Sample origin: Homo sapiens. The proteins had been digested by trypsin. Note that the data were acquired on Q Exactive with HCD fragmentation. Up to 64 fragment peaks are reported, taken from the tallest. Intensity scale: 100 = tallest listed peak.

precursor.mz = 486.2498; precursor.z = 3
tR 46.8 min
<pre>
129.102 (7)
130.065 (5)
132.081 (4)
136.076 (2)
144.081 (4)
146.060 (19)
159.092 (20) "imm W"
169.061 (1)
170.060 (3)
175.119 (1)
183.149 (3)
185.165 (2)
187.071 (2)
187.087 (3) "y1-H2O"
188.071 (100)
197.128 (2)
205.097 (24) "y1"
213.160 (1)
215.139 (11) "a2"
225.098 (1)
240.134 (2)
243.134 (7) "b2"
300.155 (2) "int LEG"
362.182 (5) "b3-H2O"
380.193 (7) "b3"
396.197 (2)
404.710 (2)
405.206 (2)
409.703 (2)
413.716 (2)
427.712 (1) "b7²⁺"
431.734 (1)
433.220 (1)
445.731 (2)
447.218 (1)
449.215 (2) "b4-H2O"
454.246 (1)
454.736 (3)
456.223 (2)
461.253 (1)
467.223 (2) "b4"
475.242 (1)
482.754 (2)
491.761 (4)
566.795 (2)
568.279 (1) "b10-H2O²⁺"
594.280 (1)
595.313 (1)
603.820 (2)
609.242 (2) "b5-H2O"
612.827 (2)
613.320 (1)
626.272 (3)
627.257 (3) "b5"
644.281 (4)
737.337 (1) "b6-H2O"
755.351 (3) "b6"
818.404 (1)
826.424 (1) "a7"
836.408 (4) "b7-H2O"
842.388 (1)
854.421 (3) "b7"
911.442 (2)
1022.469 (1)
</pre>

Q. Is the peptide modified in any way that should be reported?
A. Yes, record carbamidomethylation on C5.

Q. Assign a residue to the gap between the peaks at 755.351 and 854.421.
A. Spacing 99.070 -> valine (V), residue mass 99.068.

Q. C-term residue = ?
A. Tryptophan, W.

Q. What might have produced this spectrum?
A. EIHSC(cam)KVLEGVW [0.99]

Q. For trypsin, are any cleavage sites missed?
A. 1, C-terminal to K6.

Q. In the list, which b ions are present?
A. b2, b3, b4, b5, b6 and b7.

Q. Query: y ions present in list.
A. y1.